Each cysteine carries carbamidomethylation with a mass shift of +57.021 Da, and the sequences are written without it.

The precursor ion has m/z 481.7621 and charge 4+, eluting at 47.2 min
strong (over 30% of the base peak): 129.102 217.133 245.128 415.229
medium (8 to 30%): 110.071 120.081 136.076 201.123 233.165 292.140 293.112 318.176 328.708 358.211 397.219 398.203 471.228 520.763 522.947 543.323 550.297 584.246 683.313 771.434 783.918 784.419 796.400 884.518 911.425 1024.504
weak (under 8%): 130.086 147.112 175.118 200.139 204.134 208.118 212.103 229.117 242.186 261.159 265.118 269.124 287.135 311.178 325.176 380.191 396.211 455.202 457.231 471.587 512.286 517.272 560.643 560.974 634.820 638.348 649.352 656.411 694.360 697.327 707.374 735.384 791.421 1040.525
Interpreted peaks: y4 (415.23) | y1-H2O (129.10) | a2 (217.13) | b2 (245.13) | y6++ (328.71) | y14+++ (522.95) | immonium F (120.08) | int. FL-CO (233.17) | immonium H (110.07) | y14++ isotope (784.42) | int. PGHYE (584.25) | y14++ (783.92) | int. PGHYEV (683.31) | y5 (543.32) | y4-H2O (397.22) | b8++ (471.23) | y7 (771.43) | y4-NH3 (398.20) | y8 (884.52) | b3 (358.21) | int. PGH (292.14) | int. EV-CO (201.12) | immonium Y (136.08) | b9++ (520.76) | int. YE (293.11) | y3 (318.18) | int. PN (212.10) | y6 (656.41) | y2 (204.13) | b6 (649.35) | b11++ (634.82) | b6++ (325.18) | int. LK (242.19) | int. PGHY (455.20) | b5 (512.29) | y15+++ isotope (560.97) | y13++ (735.38) | int. EV (229.12) | int. PNG (269.12) | y12+++ (471.59) | y1 (147.11) | y4++ (208.12) | y1-NH3 (130.09) | b9 (1040.53) | y11++ (638.35) | y15+++ (560.64) | int. YE-CO (265.12) | int. EVLD (457.23) | int. FL (261.16)
Best match: PFLPGHYEVLDLKPNGK [secure, 99%]
Mods: none; Calculated mass: 1923.0254 Da; Mass error: -3.2 ppm; Bonds covered: 14 of 16; Organism: Homo sapiens; Neutral mass: 1923.019 Da; Residues the ladder does not order: P1-F2, Y7-E8

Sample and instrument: This one is from Homo sapiens. Fragmentation: HCD.